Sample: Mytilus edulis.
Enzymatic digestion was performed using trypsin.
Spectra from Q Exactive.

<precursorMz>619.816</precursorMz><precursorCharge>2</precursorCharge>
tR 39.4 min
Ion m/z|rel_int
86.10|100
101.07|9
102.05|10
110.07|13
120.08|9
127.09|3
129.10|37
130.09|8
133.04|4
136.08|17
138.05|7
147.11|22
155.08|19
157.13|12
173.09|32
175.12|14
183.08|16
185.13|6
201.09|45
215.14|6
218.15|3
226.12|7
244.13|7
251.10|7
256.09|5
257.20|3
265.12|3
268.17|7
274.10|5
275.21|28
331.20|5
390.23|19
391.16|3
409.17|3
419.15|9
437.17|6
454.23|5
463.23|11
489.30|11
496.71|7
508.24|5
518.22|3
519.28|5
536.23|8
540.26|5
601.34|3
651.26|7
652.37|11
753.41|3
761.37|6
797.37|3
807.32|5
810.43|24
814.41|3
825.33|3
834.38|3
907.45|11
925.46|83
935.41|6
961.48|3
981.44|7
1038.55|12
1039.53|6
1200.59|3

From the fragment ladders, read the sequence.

Neutral mass 1237.617 Da (precursor m/z 619.816, 2+).

The y ions, taken from the C-terminus, build up from water plus a proton (19.018):
y1 147.11: +128.09 = K
y2 275.21: +128.10 = K
y3 390.23: +115.02 = D
y4 489.30: +99.07 = V
y5 652.37: +163.07 = Y
y6 753.41: +101.04 = T
y7 810.43: +57.02 = G
y8 925.46: +115.03 = a mass that would fit D
y9 1038.55: +113.09 = L/I
Last y -> MH+ (whole peptide): 200.07 = a gap that fits A + E (order open)

Combined: <gap 200.07>L<gap 115.03>GTYVDKK. These steps give only the mass of each gap. L = Leu or Ile.

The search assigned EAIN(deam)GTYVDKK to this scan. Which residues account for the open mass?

The gap of 200.07 is EA, calculated 200.080.
The gap of 115.03 is N(deam), calculated 115.027.
The whole peptide comes to 1237.619 Da, against 1237.617 measured.

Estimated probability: 99%
Fragment annotation: 86.10 (imm L/I), 102.05 (a1), 129.10 (y1-18), 130.09 (y1-17), 136.08 (imm Y), 147.11 (y1), 157.13 (int(AI-28)), 173.09 (a2), 183.08 (b2-18), 185.13 (int(AI)), 201.09 (b2), 244.13 (int(DK)), 256.09 (int(N(deam)GT-18)), 257.20 (y2-18), 265.12 (int(TY)), 274.10 (int(N(deam)GT)), 275.21 (y2), 390.23 (y3), 437.17 (int(N(deam)GTY)), 454.23 (y8-18(2+)), 463.23 (y8(2+)), 489.30 (y4), 652.37 (y5), 753.41 (y6), 810.43 (y7), 907.45 (y8-18), 925.46 (y8), 1038.55 (y9)